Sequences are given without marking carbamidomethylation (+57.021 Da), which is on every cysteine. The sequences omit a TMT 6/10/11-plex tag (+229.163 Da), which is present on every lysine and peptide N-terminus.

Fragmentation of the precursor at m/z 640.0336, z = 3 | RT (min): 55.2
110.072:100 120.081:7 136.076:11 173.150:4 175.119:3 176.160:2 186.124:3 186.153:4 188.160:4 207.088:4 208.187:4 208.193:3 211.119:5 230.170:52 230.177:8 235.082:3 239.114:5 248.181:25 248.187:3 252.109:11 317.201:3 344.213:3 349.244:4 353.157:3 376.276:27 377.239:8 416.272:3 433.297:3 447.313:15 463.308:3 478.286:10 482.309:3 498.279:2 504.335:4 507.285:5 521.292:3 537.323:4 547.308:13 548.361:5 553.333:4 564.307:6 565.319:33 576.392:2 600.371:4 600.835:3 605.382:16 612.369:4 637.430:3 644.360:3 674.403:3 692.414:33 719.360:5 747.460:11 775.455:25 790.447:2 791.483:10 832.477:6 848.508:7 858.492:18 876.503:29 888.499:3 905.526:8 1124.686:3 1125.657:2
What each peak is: {"376.276": "y1", "447.313": "y2", "548.361": "y3", "605.382": "y4", "692.414": "y5", "791.483": "y6", "905.526": "y7", "377.239": "b1", "478.286": "b2", "565.319": "b3", "775.455": "b5", "876.503": "b6", "507.285": "b7^2", "564.307": "b8^2", "674.403": "y5-H2O", "888.499": "y7-NH3", "547.308": "b3-H2O", "644.360": "b4-H2O", "858.492": "b6-H2O", "498.279": "b7-H2O^2", "349.244": "a1", "537.323": "a3", "747.460": "a5", "848.508": "a6", "211.119": "int(TH-CO)", "239.114": "int(TH)", "252.109": "int(HN)", "353.157": "int(THN)", "110.072": "imm. H", "120.081": "imm. F", "230.170": "intact tag"}
Best candidate: FTSPLTHNVSGTAK
Confidence in the match: very strong
Modifications: only the fixed ones
Formula: C80[13C]8H142N20[15N]2O25
Calculated monoisotopic mass: 1917.0726 Da
Share of listed intensity explained: 77%
Source protein: GDP-fucose transporter 1 (SLC35C1, Q96A29)
Protein positions: 290-303
Species: Homo sapiens

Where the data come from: Material from Homo sapiens was analysed. Conditions of this sample: run type: fraction series; material: cells; fraction: 8. Proteins were proteolysed with trypsin. The mass spectrometer used was Q Exactive HF, with HCD as the fragmentation method.